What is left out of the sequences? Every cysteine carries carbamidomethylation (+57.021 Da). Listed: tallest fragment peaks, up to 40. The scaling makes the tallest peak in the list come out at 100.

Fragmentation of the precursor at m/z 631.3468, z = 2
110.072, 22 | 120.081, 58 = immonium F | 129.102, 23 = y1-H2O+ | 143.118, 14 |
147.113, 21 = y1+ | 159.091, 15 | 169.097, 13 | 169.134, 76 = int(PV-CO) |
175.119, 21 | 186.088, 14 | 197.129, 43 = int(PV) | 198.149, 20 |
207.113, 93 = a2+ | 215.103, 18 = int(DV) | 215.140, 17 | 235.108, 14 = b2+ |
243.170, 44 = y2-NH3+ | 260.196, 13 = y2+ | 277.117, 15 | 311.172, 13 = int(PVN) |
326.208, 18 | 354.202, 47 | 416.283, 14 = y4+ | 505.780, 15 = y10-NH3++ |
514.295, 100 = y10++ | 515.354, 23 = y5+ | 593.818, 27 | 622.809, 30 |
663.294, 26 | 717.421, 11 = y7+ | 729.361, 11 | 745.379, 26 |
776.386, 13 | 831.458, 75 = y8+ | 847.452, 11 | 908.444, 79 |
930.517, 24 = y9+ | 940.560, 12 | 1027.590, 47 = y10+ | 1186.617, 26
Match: SFPVNSDVGVLK (99%)
PTMs: none
Molecular formula: C57H92N14O18
Share of listed intensity explained: 60%
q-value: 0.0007
Precursor neutral mass: 1260.679 Da

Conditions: The sample was taken from Homo sapiens. The proteins underwent trypsin digestion. Acquisition: HCD on Q Exactive.